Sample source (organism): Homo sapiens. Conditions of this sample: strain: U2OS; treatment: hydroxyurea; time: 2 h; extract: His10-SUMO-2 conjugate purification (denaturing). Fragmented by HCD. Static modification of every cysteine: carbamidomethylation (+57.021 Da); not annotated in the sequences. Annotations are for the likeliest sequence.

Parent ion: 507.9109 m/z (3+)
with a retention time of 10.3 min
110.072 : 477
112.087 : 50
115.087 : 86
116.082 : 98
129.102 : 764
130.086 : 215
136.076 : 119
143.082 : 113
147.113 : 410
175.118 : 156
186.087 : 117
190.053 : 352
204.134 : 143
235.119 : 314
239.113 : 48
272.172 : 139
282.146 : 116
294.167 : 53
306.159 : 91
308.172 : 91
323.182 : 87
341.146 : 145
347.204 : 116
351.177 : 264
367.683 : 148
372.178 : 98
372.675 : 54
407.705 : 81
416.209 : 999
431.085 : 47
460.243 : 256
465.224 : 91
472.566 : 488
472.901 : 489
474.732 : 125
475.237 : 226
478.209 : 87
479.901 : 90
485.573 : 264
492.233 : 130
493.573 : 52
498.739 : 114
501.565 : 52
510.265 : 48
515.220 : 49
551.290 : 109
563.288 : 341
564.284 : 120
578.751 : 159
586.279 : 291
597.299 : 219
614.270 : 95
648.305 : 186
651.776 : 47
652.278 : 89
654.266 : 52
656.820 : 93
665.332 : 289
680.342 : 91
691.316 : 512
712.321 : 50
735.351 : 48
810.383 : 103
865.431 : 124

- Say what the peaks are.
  [(416.21, "y7(2+)"), (129.10, "y1-18"), (691.32, "b6"), (110.07, "Imm-H"), (147.11, "y1"), (586.28, "y10(2+)"), (351.18, "b3"), (460.24, "y4"), (597.30, "y5"), (130.09, "y1-17"), (367.68, "y6(2+)"), (341.15, "int. PQD"), (143.08, "b1"), (372.18, "int. PHH"), (323.18, "a3"), (115.09, "a1"), (712.32, "int. PQDPHH")]

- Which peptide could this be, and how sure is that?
  [Carbamyl]-VAHPQDPHHPSEK
Reliability: 99%